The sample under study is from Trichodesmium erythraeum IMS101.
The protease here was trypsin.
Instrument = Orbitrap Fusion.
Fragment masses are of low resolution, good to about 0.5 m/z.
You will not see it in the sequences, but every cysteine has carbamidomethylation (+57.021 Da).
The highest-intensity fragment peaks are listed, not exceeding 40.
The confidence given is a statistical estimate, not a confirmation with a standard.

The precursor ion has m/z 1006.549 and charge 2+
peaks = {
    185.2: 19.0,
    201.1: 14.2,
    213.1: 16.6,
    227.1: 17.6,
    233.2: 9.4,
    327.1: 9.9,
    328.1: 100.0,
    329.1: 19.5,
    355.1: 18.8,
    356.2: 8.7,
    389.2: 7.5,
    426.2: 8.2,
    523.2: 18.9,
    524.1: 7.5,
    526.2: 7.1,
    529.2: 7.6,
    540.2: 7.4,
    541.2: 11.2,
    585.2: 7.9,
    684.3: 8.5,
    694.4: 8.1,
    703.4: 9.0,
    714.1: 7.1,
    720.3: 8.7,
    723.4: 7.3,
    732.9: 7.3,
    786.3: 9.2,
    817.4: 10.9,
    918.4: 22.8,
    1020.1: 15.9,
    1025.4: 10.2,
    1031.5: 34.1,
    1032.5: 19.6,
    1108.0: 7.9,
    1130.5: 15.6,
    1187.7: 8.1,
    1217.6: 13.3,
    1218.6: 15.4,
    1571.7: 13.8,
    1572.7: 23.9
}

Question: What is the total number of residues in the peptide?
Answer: Its length is 18 residues.

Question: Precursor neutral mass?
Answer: Take the m/z, subtract 1.00728, multiply what remains by 2, and you get 2011.083 Da.

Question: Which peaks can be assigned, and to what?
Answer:
703.4 → y6
817.4 → y7
918.4 → y8
1031.5 → y9
1130.5 → y10
1217.6 → y11
1571.7 → y14
786.3 → y14²⁺
213.1 → b2
328.1 → b3
185.2 → a2
1032.5 → y9 iso1

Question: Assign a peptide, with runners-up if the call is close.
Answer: VLDIPEQSVITNDNLTLK
Est. probability: 0.99

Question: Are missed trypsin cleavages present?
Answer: Count: 0.

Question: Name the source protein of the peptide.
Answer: SPFH domain, Band 7 family protein (Tery_4181, Q10X38), residues 67 to 84.

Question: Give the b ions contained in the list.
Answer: b2 and b3.

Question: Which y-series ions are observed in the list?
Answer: y6, y7, y8, y9, y10, y11 and y14.